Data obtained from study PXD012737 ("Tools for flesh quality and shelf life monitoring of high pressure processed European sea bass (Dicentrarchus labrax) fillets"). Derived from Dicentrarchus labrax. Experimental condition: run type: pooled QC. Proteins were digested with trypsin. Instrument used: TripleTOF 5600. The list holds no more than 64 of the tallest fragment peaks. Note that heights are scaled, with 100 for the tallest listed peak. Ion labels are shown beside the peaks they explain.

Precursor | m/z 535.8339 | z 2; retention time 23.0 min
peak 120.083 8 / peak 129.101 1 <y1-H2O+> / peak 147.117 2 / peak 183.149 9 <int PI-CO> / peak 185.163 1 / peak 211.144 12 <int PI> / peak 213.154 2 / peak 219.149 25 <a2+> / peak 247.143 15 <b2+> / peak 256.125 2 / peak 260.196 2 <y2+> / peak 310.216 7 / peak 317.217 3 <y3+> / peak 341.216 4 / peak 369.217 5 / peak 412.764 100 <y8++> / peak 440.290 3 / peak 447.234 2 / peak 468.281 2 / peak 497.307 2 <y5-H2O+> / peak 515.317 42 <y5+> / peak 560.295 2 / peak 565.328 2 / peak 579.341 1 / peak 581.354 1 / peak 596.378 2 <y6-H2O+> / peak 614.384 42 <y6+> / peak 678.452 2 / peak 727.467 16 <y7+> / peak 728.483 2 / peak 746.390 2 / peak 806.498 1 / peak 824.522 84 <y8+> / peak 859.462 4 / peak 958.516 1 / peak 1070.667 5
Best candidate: FVPIVPTGIK, probability 0.99
Modifications: none
Chemical formula: C53H87N11O12
Precursor mass error: -0.3 ppm
Share of listed intensity explained: 85%
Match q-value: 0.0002
Organism: Dicentrarchus labrax
Neutral mass: 1069.653 Da
Residues the ladder does not order: F1-V2, P6-T7, I9-K10